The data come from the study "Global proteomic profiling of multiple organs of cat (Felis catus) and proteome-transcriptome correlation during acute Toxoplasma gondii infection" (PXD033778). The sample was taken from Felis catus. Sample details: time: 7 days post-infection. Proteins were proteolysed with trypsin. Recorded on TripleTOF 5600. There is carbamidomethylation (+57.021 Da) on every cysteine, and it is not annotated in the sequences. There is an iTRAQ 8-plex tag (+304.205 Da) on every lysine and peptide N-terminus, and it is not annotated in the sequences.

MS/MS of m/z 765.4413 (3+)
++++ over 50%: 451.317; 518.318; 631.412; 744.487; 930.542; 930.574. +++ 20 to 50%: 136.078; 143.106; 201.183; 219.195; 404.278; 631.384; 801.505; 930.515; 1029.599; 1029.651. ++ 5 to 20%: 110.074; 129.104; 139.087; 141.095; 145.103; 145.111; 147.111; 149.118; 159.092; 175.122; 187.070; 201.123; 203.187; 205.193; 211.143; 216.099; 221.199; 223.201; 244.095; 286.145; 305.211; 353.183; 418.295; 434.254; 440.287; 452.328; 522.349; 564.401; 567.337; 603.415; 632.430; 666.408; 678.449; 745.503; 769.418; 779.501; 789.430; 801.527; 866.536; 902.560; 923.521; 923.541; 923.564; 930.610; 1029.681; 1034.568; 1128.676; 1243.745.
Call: VNIIGEVVDQGSTNLK
Confidence: 0.99
PTMs: only the fixed ones; Molecular formula: C86[13C]14H172N26[15N]2O32; Monoisotopic mass: 2293.3103 Da; Precursor mass error: -3.6 ppm; Measured neutral mass: 2293.302 Da; Residues whose order the peaks leave open: none
Fragment ions: int(GE) 187.070; int(TN) 216.099; cleaved tag 305.211; b1 404.278; y1 451.317; b2 518.318; y2 564.401; a3 603.415; b3 631.412; y3 678.449; b4 744.487; y4 779.501; b5 801.505; y5 866.536; a6 902.560; y6 923.541; b6 930.542; y7-NH3 1034.568; b8 1128.676; b9 1243.745